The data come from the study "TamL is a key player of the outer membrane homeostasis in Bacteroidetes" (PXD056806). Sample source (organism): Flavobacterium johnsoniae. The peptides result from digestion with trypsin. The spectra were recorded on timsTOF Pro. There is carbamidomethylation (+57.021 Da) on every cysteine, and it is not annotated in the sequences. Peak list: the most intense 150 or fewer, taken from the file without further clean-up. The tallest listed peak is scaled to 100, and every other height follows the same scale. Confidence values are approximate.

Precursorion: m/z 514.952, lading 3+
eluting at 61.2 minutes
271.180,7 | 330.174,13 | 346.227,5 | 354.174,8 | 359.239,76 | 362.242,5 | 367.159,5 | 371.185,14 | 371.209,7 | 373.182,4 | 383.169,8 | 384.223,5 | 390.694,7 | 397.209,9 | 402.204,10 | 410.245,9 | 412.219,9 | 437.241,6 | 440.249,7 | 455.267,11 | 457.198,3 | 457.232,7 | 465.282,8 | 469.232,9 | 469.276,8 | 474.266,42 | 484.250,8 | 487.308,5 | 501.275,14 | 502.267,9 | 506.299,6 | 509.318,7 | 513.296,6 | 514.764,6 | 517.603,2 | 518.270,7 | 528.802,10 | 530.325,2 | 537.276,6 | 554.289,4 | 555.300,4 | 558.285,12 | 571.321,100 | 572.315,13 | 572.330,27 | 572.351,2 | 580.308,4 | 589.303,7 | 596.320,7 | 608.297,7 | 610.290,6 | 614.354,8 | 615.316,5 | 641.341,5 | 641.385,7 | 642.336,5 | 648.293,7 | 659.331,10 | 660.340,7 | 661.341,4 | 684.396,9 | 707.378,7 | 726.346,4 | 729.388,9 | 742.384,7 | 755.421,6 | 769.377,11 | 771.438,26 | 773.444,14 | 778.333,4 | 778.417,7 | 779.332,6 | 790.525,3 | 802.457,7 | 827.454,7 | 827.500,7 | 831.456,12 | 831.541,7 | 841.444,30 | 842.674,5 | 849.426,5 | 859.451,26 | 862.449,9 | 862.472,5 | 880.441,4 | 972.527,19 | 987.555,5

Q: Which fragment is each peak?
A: y5 = 571.321; y3 = 359.239; y4 = 474.266; b9-H2O = 841.444; y7 = 771.438; b9 = 859.451; b10 = 972.527; b5 = 501.275; b7^2 = 330.174; b6 = 558.285; a9 = 831.456; b4 = 402.204; b7 = 659.331; int IPDA = 397.209; y6 = 684.396; b7 isotope = 660.340; y2-NH3 = 271.180; y4-NH3 = 457.232; b7 2nd isotope = 661.341; y5-NH3 = 554.289

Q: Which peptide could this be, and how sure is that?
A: {"KDSAVGTLSIPDALR": "near certain"}